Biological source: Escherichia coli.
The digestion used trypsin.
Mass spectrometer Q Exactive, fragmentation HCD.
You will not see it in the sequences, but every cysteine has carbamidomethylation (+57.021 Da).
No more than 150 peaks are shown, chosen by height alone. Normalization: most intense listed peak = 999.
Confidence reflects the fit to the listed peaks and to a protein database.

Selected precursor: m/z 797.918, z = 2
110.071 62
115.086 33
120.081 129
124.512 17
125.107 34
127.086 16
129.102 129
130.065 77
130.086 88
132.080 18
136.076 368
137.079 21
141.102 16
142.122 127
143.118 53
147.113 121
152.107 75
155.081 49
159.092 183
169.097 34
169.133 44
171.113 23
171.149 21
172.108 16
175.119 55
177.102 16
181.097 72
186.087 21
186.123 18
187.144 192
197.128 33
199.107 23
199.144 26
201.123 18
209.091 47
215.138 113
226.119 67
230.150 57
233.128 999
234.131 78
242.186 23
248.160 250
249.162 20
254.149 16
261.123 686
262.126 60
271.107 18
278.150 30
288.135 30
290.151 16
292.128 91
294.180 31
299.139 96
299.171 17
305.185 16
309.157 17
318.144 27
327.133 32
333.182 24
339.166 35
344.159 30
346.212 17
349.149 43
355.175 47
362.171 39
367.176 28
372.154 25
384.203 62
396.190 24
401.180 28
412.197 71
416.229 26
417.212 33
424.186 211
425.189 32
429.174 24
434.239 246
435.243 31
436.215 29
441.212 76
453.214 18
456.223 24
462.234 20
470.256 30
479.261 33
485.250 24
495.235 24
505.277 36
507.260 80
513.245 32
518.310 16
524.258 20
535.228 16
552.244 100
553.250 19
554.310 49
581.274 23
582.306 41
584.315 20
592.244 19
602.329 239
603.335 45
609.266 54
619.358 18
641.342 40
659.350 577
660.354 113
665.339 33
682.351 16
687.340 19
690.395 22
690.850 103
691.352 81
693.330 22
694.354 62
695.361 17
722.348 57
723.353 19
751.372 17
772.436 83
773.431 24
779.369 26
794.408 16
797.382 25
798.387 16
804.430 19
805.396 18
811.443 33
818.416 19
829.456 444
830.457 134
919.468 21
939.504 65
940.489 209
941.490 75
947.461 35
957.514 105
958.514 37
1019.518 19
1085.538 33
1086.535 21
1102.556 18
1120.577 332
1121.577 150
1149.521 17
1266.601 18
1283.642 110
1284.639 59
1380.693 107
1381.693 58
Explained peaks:
147.11 → y1 +K
248.16 → y2 +T
434.24 → y3 +W
505.28 → y4 +A
602.33 → y5 +P
659.35 → y6 +G
772.44 → y7 +I
829.46 → y8 +G
957.51 → y9 +Q
479.26 → y9(2+)
1120.58 → y10 +Y
1283.64 → y11 +Y
1380.69 → y12 +P
690.85 → y12(2+)
215.14 → b2 +LT
129.10 → y1-H2O
130.09 → y1-NH3
230.15 → y2-H2O
416.23 → y3-H2O
417.21 → y3-NH3
584.32 → y5-H2O
641.34 → y6-H2O
811.44 → y8-H2O
939.50 → y9-H2O
940.49 → y9-NH3
470.26 → y9-H2O(2+)
197.13 → b2-H2O
294.18 → b3-H2O
187.14 → a2
127.09 → GP-CO internal
141.10 → PA-CO internal
143.12 → GI-CO internal
155.08 → GP internal
169.10 → PA internal
171.11 → GI internal
181.10 → TP-H2O internal
186.09 → QG internal
199.11 → TP internal
226.12 → GPA internal
233.13 → PY-CO internal
261.12 → PY internal
288.14 → WT internal
292.13 → YQ internal
299.14 → YY-CO internal
299.17 → QGI internal
327.13 → YY internal
344.16 → TPY-H2O internal
349.15 → YQG internal
355.18 → PAW internal
362.17 → TPY internal
412.20 → GPAW internal
424.19 → PYY internal
456.22 → PAWT internal
462.23 → YQGI internal
552.24 → PYYQ internal
609.27 → PYYQG internal
722.35 → PYYQGI internal
136.08 → imm. Y
159.09 → imm. W
137.08 → imm. Y M+1
234.13 → PY-CO internal M+1
249.16 → y2 M+1
262.13 → PY internal M+1
425.19 → PYY internal M+1
435.24 → y3 M+1
553.25 → PYYQ internal M+1
603.34 → y5 M+1
660.35 → y6 M+1
691.35 → y12(2+) M+1
723.35 → PYYQGI internal M+1
830.46 → y8 M+1
941.49 → y9-NH3 M+1
958.51 → y9 M+1
1121.58 → y10 M+1
1284.64 → y11 M+1
1381.69 → y12 M+1
Matches:
1. LTPYYQGIGPAWTK | 0.99
PTMs: none; Explained intensity: 79%; Bond coverage: 12 of 13; Protein match: Aerobic glycerol-3-phosphate dehydrogenase (glpD, P13035); Residues: 369-382; Precursor neutral mass: 1593.821 Da; Order taken from the database: L1-T2